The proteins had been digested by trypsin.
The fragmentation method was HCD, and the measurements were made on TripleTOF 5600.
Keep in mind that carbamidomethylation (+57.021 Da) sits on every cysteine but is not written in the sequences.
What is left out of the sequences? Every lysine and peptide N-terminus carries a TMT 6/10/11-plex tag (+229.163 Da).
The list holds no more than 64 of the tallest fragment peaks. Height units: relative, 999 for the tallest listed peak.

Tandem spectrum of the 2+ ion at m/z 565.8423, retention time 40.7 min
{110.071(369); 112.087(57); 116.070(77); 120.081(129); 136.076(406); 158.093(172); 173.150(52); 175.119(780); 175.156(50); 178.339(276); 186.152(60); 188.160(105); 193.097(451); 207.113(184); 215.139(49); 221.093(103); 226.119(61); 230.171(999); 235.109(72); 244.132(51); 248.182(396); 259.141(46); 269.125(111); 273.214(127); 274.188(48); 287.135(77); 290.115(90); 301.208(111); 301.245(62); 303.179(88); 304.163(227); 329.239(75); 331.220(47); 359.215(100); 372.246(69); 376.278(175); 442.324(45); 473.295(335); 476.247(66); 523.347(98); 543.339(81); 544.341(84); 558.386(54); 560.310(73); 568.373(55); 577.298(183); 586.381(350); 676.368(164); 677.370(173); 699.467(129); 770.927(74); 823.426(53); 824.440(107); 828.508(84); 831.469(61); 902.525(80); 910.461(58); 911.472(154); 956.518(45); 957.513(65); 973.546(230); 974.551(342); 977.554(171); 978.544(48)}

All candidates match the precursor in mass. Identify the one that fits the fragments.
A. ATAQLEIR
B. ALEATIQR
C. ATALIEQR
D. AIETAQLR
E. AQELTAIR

The answer is ATALIEQR, option C. Matching the b and y ions to the spectrum gives 3 for A, 5 for B, 7 for C, 3 for D and 2 for E.

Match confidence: very strong, 98%
Fragment matches:
imm. R-NH3	112.087
y1-NH3	158.093
y1	175.119
whole tag	230.171
a1	273.214
b1	301.208
y2	303.179
b3	473.295
a4	558.386
b4-H2O	568.373
b4	586.381
b5	699.467
b6	828.508